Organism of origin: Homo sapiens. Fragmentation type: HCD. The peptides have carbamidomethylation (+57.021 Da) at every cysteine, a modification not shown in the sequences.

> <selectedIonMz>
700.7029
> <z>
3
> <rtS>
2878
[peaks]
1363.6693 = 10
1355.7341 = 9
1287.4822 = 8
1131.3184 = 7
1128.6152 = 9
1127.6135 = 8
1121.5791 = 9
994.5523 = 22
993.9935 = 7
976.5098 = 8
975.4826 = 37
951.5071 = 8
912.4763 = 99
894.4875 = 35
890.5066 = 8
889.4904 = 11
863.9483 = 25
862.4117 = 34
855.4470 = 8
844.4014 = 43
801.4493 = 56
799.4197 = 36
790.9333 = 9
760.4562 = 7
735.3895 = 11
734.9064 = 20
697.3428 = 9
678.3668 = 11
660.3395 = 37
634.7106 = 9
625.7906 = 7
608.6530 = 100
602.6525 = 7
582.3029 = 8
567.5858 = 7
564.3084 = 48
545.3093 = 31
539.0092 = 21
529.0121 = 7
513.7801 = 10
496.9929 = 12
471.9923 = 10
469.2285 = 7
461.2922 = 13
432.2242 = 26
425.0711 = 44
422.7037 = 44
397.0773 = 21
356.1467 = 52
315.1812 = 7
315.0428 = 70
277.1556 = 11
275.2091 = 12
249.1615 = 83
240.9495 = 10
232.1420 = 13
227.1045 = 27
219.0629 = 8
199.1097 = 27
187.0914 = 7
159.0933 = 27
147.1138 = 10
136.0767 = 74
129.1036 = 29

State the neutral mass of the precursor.
Multiplying (m/z − 1.00728) by 3 gives a neutral mass of 2099.087 Da.

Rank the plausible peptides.
LYPEEILDTHWELWKK, 99%

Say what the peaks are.
147.1138 = y(1); 275.2091 = y(2); 461.2922 = y(3); 889.4904 = y(6); 513.7801 = y(7)++; 1127.6135 = y(8); 564.3084 = y(8)++; 1355.7341 = y(10); 678.3668 = y(10)++; 734.9064 = y(11)++; 799.4197 = y(12)++; 863.9483 = y(13)++; 912.4763 = y(14)++; 608.6530 = y(14)+++; 993.9935 = y(15)++; 277.1556 = b(2); 129.1036 = y(1)-H2O; 855.4470 = y(13)-NH3++; 249.1615 = a(2); 356.1467 = internal PEE; 697.3428 = internal PEEILD; 136.0767 = Imm-Y; 159.0933 = Imm-W; 1128.6152 = y(8) isotope